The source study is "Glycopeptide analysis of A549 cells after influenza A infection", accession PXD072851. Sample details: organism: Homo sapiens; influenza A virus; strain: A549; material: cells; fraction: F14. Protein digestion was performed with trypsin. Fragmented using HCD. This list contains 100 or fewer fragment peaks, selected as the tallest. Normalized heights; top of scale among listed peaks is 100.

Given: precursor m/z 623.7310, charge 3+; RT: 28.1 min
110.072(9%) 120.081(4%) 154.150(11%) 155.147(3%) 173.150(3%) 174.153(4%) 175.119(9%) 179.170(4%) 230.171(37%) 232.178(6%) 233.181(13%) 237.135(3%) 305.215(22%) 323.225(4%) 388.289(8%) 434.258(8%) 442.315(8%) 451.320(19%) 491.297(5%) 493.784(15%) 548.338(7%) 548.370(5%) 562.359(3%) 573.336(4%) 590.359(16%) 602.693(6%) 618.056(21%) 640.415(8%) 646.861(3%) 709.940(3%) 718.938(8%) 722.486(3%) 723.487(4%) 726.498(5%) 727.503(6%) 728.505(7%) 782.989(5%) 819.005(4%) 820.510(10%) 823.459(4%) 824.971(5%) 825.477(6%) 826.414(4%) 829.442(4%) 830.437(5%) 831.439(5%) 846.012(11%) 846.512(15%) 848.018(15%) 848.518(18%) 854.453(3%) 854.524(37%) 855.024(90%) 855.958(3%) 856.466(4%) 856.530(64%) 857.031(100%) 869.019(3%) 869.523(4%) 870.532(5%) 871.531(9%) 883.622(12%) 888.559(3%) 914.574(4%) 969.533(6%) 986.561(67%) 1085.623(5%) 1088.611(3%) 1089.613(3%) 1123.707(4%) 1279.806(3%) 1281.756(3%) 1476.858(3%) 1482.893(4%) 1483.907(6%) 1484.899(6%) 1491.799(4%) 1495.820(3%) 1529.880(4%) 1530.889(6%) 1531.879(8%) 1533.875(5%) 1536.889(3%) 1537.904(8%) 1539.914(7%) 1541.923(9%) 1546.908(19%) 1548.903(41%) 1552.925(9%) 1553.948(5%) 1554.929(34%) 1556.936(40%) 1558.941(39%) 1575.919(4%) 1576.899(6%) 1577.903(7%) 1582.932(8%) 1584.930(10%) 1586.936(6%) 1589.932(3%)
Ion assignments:
986.56	b_6
305.22	intact tag
618.06	parent-NH3(3+)
451.32	y_1
590.36	b_2
493.78	b_6(2+)
883.62	y_2
871.53	b_5
434.26	b_1
442.32	y_2(2+)
640.42	y_6(2+)
969.53	b_6-NH3
573.34	b_2-NH3
709.94	b_7(2+)
562.36	a_2
Top hit: (tmtpro)-ERPLADK(tmtpro)K(tmtpro)
Certainty: highly likely, 90%
Molecular formula: C65[13C]21H148N16[15N]6O22; Calculated mass: 1868.1665 Da; Mass error: +2.5 ppm; Share of listed intensity explained: 19%; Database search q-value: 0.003; Source protein: Transport and Golgi organization protein 1 homolog (MIA3, Q5JRA6); Species: Homo sapiens; Measured neutral mass: 1868.171 Da; Order not fixed by the main ion series: P3-A5